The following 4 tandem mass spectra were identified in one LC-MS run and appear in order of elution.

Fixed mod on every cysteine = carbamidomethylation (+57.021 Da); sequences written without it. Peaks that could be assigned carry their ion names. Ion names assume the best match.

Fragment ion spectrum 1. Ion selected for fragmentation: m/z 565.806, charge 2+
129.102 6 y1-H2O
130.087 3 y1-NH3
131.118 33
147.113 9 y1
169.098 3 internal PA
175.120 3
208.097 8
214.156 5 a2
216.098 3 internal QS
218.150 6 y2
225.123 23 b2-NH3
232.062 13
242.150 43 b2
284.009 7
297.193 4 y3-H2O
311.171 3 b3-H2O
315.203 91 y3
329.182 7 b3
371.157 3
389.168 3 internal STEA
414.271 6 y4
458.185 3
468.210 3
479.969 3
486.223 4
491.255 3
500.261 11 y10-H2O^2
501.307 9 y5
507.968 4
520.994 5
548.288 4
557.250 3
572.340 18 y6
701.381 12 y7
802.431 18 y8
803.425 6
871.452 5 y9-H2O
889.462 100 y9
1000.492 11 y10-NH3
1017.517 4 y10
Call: LQSTEASVPAK
How sure: secure
Alternative assignments: n/a

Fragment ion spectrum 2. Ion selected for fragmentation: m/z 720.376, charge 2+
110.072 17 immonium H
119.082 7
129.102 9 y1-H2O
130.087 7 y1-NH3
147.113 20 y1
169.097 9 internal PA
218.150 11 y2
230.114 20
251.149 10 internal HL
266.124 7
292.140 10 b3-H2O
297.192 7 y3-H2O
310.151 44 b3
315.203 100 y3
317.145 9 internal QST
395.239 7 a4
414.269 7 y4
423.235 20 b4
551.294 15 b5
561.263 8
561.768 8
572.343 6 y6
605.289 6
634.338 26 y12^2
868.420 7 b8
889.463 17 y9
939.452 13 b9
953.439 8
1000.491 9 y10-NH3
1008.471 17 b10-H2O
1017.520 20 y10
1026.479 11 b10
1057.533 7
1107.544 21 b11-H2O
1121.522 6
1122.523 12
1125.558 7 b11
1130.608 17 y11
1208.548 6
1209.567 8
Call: ATHLQSTEASVPAK
How sure: secure
Alternative assignments: n/a

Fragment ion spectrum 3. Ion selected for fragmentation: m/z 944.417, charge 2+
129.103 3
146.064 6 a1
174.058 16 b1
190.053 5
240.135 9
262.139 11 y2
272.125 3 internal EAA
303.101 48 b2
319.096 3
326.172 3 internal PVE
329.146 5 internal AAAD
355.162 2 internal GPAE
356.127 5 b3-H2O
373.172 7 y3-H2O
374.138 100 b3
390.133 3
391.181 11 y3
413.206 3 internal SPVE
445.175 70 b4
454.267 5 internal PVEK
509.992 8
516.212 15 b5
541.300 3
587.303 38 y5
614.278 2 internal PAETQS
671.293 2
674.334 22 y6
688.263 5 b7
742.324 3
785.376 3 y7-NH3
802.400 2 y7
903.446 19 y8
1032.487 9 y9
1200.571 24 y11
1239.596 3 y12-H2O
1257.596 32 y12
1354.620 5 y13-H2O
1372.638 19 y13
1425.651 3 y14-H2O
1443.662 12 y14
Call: (ac)-MEAAADGPAETQSPVEKD
How sure: secure
Alternative assignments: n/a

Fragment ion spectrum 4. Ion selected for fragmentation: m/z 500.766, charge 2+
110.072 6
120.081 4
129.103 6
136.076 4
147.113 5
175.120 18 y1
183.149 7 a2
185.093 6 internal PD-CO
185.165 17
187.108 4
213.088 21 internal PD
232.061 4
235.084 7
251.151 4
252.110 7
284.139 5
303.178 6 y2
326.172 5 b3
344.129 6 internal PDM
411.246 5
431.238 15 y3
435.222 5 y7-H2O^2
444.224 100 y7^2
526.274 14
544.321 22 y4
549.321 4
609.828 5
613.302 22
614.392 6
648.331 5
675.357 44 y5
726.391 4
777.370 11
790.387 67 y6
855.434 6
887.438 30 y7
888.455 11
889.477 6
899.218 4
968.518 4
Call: LPDMLQQR
How sure: secure
Alternative assignments: n/a

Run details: The sample analysed here came from Homo sapiens. The technique used to fragment the peptides was HCD.